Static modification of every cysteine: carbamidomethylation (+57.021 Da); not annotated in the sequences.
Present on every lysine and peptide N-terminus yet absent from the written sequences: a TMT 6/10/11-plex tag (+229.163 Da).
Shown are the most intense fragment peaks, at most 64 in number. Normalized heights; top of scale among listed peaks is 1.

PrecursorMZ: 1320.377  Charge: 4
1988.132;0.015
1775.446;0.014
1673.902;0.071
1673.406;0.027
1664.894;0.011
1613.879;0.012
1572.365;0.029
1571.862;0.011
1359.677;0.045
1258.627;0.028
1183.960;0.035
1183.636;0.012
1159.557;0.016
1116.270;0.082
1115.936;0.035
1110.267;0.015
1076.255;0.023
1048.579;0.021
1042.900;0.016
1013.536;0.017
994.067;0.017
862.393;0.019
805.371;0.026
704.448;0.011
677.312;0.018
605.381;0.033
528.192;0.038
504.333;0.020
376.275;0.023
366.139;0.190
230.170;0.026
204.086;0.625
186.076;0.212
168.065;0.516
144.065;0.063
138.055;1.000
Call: GTCEQGPSIVTPPKDIWNVTGAK, glycosylated (about 2134 Da of glycan, composition uncertain), taking the precursor as the M+2 isotope peak, probability 90%
Measured neutral mass: 5277.479 Da
Assigned peaks: 376.275 y1, 504.333 y3, 605.381 y4, 704.448 y5, 677.312 b4, 805.371 b5, 862.393 b6, 1159.557 b9, 1258.627 b10, 1359.677 b11, 1013.536 b15++, 138.055 HexNAc fragment oxonium, 144.065 HexNAc fragment oxonium, 168.065 HexNAc-2H2O oxonium, 186.076 HexNAc-H2O oxonium, 204.086 HexNAc oxonium, 366.139 HexHexNAc oxonium, 528.192 Hex2HexNAc oxonium, 1115.936 Y1+++, 1183.636 Y2+++, 1571.862 Y0++, 1673.406 Y1++, 230.170 tag ion, 1116.270 Y1+++ iso1, 1183.960 Y2+++ iso1, 1572.365 Y0++ iso1, 1673.902 Y1++ iso1

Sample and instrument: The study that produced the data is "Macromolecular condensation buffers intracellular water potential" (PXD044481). Sample source (organism): Mus musculus. Sample conditions: material: primary lung fibroblasts; tmt channels: control, hypoosmotic, hyperosmotic, low temperature, high temperature (duplicates) mixed in one run. Peptides were produced with trypsin as the protease. These are HCD spectra acquired on Q Exactive.